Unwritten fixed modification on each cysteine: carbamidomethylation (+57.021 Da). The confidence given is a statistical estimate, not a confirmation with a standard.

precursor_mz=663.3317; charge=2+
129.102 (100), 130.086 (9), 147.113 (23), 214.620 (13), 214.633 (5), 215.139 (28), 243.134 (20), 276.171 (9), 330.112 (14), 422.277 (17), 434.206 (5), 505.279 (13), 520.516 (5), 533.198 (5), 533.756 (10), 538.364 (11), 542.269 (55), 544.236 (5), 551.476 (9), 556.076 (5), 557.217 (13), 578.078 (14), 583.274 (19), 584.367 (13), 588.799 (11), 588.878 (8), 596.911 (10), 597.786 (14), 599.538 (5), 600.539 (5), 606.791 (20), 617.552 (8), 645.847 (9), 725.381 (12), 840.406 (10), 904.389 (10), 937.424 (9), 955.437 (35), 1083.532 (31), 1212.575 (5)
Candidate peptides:
  LEKDDSTDFKK | confident, 99%
Modified residues: none; Molecular formula: C57H92N14O22; Theoretical neutral mass: 1324.6511 Da; Precursor mass error: -1.7 ppm; Bonds covered: 7 of 10; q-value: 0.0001; Protein match: Protein phosphatase 1 regulatory subunit 12A (Ppp1r12a, Q9DBR7); Position in protein: 923-933; Organism: Mus musculus; Residues the ladder does not order: S6-D8, F9-K10
Ion assignments: 147.113: y1, 422.277: y3, 725.381: y6, 840.406: y7, 955.437: y8, 1083.532: y9, 542.269: y9++, 1212.575: y10, 606.791: y10++, 243.134: b2, 904.389: b8, 129.102: y1-H2O, 130.086: y1-NH3, 937.424: y8-H2O, 533.756: y9-NH3++, 597.786: y10-H2O++, 583.274: b5-H2O, 215.139: a2, 276.171: internal-FK

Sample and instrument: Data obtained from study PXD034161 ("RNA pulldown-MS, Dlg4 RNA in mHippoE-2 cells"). Sample from Mus musculus. Peptides were produced with trypsin as the protease. Instrument of acquisition: Q Exactive HF.